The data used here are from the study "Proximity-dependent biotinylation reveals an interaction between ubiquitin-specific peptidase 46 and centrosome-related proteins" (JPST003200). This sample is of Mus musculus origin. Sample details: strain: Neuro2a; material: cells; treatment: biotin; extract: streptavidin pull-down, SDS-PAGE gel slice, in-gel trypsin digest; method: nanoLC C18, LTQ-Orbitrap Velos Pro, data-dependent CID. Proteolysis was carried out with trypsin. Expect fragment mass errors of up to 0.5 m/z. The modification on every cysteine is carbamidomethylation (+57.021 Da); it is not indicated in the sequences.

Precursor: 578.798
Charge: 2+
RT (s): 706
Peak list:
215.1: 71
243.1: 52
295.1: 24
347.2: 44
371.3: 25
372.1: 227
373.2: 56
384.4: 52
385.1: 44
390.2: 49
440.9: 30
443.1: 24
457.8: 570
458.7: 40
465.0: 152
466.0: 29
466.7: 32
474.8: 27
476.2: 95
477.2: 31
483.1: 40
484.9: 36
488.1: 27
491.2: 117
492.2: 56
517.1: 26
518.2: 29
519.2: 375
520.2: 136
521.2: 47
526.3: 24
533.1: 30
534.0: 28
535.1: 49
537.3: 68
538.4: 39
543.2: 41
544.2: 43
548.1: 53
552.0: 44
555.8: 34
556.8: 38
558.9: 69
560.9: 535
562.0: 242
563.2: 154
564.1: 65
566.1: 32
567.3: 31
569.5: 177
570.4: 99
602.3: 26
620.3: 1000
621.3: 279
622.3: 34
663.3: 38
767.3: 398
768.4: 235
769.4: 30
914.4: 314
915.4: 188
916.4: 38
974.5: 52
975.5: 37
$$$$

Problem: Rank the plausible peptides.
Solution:
- EIFFGSESIK (99%)

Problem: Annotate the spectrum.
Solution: 215.1 -> a2, 243.1 -> b2, 347.2 -> y3, 372.1 -> b3-H2O, 390.2 -> b3, 457.8 -> y8++, 476.2 -> y4, 477.2 -> y4 isotope, 519.2 -> b4-H2O, 520.2 -> b4-H2O isotope, 537.3 -> b4, 569.5 -> parent-H2O++, 602.3 -> y6-H2O, 620.3 -> y6, 621.3 -> y6 isotope, 663.3 -> b6-H2O, 767.3 -> y7, 768.4 -> y7 isotope, 914.4 -> y8, 915.4 -> y8 isotope

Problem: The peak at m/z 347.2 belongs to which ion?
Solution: The ion y3 accounts for m/z 347.2: the last 3 residues (SIK), charge 1+.

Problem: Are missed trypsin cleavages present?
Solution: No, none.